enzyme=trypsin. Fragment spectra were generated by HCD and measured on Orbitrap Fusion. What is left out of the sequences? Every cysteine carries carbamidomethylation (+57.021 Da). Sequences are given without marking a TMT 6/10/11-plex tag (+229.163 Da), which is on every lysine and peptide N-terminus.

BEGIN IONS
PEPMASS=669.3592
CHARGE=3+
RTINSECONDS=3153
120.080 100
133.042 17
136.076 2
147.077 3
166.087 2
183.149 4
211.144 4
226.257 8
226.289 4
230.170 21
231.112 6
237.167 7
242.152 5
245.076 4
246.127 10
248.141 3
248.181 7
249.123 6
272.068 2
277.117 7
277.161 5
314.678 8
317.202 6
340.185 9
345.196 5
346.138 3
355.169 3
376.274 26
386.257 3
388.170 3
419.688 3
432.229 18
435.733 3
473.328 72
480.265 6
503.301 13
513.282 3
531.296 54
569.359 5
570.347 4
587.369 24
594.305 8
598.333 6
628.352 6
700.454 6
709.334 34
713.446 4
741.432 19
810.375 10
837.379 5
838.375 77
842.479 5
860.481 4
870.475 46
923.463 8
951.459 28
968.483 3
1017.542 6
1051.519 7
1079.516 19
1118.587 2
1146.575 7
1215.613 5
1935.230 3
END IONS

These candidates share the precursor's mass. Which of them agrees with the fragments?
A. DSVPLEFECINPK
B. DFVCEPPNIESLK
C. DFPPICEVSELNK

The answer is A, DSVPLEFECINPK. The b and y ions that match come to 14 for A, 3 for B and 2 for C.

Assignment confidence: 0.99
Matched peaks: y1 (376.274), y2 (473.328), y2 2+ (237.167), y3 (587.369), y4 (700.454), y5 (860.481), b1 (345.196), b2 (432.229), b3 (531.296), b4 (628.352), b5 (741.432), b6 (870.475), b7 (1017.542), b8 (1146.575), y3-H2O (569.359), y3-NH3 (570.347), y7-H2O (1118.587), b3-H2O (513.282), a1 (317.202), a3 (503.301), a6 (842.479), int. PL-CO (183.149), int. PL (211.144), int. EF-CO (249.123), int. EF (277.117), int. PLE (340.185), Imm-F (120.080), Imm-C(cam) (133.042), tag ion (230.170)